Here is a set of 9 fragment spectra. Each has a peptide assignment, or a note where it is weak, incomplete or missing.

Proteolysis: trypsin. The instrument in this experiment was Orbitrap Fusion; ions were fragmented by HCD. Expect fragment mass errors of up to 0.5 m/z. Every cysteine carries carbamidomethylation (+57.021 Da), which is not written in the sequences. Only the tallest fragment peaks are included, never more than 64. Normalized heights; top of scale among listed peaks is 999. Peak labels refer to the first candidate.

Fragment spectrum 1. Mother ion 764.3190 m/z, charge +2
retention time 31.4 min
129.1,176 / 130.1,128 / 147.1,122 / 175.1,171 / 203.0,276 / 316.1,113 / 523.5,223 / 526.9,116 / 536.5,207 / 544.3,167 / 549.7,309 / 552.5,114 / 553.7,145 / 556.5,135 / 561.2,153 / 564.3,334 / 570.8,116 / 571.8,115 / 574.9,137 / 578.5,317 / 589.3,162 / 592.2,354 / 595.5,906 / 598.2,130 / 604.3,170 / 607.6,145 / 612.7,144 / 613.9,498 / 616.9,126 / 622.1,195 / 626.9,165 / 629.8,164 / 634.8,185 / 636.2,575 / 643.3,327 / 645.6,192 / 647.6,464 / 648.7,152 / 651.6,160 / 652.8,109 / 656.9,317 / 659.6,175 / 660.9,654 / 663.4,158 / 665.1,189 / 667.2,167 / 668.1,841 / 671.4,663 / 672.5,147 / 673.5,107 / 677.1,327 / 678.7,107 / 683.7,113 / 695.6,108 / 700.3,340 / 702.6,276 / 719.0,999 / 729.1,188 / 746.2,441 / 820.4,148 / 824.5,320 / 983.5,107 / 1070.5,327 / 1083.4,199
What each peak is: 668.1 y6, 1083.4 y10, 663.4 y12²⁺, 203.0 b2, 316.1 b3, 175.1 a2
Putative peptide: MALEGKDDNEM(ox)GTT [35%] or other [65%]

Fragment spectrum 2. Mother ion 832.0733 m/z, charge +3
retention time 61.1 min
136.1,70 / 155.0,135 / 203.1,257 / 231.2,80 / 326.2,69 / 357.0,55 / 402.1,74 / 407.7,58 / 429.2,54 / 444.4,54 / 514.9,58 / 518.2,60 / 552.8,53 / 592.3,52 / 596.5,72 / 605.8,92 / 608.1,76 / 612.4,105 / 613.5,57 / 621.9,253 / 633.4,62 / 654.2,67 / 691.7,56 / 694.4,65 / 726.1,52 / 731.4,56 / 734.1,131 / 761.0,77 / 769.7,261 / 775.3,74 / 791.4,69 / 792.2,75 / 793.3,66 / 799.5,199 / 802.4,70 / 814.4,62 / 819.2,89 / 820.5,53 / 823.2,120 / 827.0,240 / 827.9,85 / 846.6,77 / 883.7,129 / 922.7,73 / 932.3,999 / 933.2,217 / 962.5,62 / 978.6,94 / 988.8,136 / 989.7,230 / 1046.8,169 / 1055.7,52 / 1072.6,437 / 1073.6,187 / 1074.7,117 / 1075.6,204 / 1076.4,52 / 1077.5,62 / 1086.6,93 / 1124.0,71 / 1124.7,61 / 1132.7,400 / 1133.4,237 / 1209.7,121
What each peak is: 402.1 y3, 612.4 y5, 775.3 y6, 846.6 y7, 1072.6 y9, 1209.7 y10, 734.1 y13²⁺, 769.7 y14²⁺, 827.0 y15²⁺, 883.7 y16²⁺, 932.3 y17²⁺, 621.9 y17³⁺, 988.8 y18²⁺, 1046.8 y19²⁺, 1132.7 y21²⁺, 799.5 y22³⁺, 231.2 b2, 518.2 b5, 203.1 a2, 136.1 imm(Y), 1073.6 y9 isotope
Putative peptide: VMN(deam)GDNPLDASAVHPEAYPLVQR [85%] or VMNGDN(deam)PLDASAVHPEAYPLVQR [10%]
Localization is not certain.
Elemental formula: C108H168N30O36S
Intensity explained: 55%

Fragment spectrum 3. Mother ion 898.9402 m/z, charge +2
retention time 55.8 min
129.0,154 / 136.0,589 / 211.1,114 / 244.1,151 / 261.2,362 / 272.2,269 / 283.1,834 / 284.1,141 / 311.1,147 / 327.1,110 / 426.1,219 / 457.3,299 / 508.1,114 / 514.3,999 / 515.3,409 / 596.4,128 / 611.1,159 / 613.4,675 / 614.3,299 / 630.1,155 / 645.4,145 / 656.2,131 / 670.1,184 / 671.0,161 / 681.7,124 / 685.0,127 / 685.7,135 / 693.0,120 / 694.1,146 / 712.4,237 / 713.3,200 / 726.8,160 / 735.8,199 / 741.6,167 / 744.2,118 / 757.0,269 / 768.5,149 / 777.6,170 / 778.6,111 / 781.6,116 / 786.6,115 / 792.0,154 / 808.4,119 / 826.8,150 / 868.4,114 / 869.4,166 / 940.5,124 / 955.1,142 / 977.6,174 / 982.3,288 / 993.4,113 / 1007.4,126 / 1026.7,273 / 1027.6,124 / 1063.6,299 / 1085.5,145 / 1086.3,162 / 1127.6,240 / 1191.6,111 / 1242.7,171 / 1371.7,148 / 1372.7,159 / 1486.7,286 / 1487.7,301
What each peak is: 261.2 y2, 457.3 y4, 514.3 y5, 613.4 y6, 712.4 y7, 1026.7 y10, 1127.6 y11, 1242.7 y12, 1371.7 y13, 1486.7 y14, 744.2 y14²⁺, 311.1 b2, 426.1 b3, 670.1 b5, 1085.5 b9, 129.0 y1-H2O, 244.1 y2-NH3, 596.4 y6-NH3, 283.1 a2, 808.4 y8-NH3 or y15-H2O²⁺, 515.3 y5 isotope, 614.3 y6 isotope, 1027.6 y10 isotope, 1372.7 y13 isotope, 1487.7 y14 isotope
Putative peptide: YFDEDTSNLVVGPVNK [99%]
Elemental formula: C80H121N19O28
Intensity explained: 52%

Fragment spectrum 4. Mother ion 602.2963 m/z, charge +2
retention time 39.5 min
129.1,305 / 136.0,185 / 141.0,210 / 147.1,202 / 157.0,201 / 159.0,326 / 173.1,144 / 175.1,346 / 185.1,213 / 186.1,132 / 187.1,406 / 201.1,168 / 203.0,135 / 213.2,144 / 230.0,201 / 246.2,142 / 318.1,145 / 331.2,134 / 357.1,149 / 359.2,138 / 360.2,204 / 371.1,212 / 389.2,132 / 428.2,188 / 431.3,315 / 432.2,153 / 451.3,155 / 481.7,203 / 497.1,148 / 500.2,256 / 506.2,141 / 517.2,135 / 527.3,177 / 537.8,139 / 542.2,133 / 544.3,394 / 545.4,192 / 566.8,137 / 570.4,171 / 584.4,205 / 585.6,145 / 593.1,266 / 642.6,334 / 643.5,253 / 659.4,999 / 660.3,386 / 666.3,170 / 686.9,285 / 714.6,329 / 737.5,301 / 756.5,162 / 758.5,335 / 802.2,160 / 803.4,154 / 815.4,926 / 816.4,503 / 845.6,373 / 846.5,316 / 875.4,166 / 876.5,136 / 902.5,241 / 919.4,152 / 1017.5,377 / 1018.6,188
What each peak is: 147.1 y1, 246.2 y2, 360.2 y3, 431.3 y4, 544.3 y5, 659.4 y6, 758.5 y7, 815.4 y8, 902.5 y9, 1017.5 y10, 566.8 y11²⁺, 187.1 b2, 389.2 b4, 129.1 y1-H2O, 371.1 b4-H2O, 428.2 b5-H2O, 527.3 b6-H2O, 159.0 a2, 517.2 a6, 545.4 y5 isotope, 816.4 y8 isotope, 1018.6 y10 isotope
Putative peptide: ADN(deam)SGVDLANVK [99%]
Elemental formula: C49H82N14O21
Intensity explained: 45%

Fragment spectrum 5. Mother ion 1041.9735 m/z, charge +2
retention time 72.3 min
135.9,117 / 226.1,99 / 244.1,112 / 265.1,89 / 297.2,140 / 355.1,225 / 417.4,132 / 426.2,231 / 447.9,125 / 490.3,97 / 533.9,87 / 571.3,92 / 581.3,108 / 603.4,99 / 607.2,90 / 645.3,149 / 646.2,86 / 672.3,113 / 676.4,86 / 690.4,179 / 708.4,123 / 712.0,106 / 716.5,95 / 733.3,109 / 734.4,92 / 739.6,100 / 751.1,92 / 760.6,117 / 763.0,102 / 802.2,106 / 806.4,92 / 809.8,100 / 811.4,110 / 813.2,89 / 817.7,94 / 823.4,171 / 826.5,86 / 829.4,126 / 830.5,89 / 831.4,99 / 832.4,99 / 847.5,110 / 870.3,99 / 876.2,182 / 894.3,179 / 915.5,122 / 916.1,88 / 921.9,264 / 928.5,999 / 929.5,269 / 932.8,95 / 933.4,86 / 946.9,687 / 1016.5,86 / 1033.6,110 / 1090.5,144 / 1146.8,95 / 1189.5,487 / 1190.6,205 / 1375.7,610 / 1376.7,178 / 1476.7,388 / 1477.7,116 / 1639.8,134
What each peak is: 417.4 y3, 645.3 y5, 831.4 y7, 928.5 y8, 1189.5 y10, 1375.7 y11, 1476.7 y12, 1639.8 y13, 607.2 b6, 708.4 b7, 894.3 b8, 355.1 b4-H2O, 426.2 b5-H2O, 135.9 imm(Y), 929.5 y8 isotope, 1190.6 y10 isotope, 1376.7 y11 isotope, 1477.7 y12 isotope
Putative peptide: EAN(deam)GAYTWFNPADVELER [85%] or other [15%]
Elemental formula: C93H131N23O32
Intensity explained: 46%

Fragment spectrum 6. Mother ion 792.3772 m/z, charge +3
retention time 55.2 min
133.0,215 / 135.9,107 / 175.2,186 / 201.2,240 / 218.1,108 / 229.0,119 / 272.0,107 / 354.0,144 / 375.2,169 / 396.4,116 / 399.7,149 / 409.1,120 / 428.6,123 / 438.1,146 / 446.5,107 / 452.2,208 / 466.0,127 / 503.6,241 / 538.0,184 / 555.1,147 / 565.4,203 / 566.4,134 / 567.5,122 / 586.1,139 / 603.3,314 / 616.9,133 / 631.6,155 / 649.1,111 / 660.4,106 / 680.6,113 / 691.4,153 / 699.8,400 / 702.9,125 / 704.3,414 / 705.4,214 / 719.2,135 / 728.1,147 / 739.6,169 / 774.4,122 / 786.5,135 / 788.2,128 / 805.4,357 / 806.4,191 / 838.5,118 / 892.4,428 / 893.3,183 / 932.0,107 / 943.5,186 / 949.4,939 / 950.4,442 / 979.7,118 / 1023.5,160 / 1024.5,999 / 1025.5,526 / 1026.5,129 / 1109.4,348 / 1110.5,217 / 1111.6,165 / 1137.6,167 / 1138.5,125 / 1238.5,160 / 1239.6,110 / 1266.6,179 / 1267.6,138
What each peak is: 175.2 y1, 375.2 y3, 603.3 y5, 704.3 y6, 805.4 y7, 892.4 y8, 949.4 y9, 1109.4 y10, 1238.5 y11, 565.4 b5, 838.5 b8, 1024.5 b10, 1137.6 b11, 1266.6 b12, 705.4 y6 isotope, 806.4 y7 isotope, 893.3 y8 isotope, 950.4 y9 isotope, 1025.5 b10 isotope, 1110.5 y10 isotope, 1138.5 b11 isotope, 1239.6 y11 isotope, 1267.6 b12 isotope
Putative peptide: IPLIQN(deam)GTADLECGSTTNNAER [75%] or other [25%]

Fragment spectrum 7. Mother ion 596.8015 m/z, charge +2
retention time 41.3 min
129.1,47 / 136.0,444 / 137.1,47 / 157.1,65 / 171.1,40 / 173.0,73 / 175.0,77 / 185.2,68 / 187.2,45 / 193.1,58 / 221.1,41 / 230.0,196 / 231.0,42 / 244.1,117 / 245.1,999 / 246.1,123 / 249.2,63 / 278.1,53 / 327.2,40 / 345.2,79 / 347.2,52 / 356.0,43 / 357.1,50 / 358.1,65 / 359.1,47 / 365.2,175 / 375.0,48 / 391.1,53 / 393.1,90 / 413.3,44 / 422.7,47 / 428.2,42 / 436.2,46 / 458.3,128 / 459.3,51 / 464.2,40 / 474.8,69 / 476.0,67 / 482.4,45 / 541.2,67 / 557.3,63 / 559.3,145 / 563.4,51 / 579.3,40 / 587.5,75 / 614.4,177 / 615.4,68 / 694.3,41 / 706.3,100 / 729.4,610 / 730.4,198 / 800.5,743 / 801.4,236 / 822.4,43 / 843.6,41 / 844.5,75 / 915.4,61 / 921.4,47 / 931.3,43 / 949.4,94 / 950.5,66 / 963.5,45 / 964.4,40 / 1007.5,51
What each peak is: 175.0 y1, 345.2 y3, 458.3 y4, 557.3 y5, 614.4 y6, 729.4 y7, 800.5 y8, 963.5 y9, 173.0 b2, 230.0 b3, 393.1 b4, 464.2 b5, 579.3 b6, 157.1 y1-H2O, 327.2 y3-H2O, 375.0 b4-H2O, 436.2 a5, 365.2 y7²⁺ or a4, 136.0 imm(Y), 459.3 y4 isotope, 615.4 y6 isotope, 730.4 y7 isotope, 801.4 y8 isotope
Putative peptide: DGGYAN(deam)GVIVAR [99%]
Elemental formula: C51H81N15O18
Intensity explained: 52%

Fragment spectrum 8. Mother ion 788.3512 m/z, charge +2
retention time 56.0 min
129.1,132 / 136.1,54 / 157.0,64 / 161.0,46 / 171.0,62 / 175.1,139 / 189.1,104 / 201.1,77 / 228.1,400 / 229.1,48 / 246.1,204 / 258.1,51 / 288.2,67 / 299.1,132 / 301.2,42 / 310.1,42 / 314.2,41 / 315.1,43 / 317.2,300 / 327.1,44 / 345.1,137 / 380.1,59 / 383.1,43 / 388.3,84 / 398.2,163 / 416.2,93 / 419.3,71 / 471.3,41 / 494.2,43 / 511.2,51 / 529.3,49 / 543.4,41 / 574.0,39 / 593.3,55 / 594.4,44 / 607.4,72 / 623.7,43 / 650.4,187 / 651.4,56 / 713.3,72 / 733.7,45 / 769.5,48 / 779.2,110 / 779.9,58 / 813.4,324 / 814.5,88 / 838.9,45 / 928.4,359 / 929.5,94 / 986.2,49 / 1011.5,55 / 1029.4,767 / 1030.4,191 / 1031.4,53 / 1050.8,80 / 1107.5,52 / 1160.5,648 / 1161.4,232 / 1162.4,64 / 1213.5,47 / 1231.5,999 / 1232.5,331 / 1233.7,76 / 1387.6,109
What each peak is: none
Putative peptide: no reliable match

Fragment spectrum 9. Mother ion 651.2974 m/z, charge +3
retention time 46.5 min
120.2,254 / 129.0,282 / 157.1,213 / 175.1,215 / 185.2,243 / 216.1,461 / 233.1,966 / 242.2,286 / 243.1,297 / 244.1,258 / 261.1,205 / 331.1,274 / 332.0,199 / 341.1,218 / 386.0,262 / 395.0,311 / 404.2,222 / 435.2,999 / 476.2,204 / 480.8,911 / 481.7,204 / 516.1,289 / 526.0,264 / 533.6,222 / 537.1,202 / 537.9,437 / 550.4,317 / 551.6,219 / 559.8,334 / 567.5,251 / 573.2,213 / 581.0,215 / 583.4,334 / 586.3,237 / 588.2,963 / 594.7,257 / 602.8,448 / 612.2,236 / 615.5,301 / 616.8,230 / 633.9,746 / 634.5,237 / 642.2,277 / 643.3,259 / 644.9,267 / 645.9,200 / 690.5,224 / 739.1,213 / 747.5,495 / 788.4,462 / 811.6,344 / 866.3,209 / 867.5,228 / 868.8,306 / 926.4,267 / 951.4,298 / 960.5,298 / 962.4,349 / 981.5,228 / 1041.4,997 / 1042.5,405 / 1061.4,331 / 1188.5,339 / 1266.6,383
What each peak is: 175.1 y1, 435.2 y3, 550.4 y4, 788.4 y6, 395.0 y6²⁺, 951.4 y7, 476.2 y7²⁺, 526.0 y8²⁺, 583.4 y9²⁺, 1266.6 y10, 633.9 y10²⁺, 690.5 y11²⁺, 747.5 y12²⁺, 811.6 y13²⁺, 868.8 y14²⁺, 926.4 y15²⁺, 216.1 b2, 331.1 b3, 573.2 b5, 157.1 y1-H2O
Putative peptide: TNDQNLTDVYHTDPYR [99%]
Elemental formula: C83H122N24O31
Intensity explained: 34%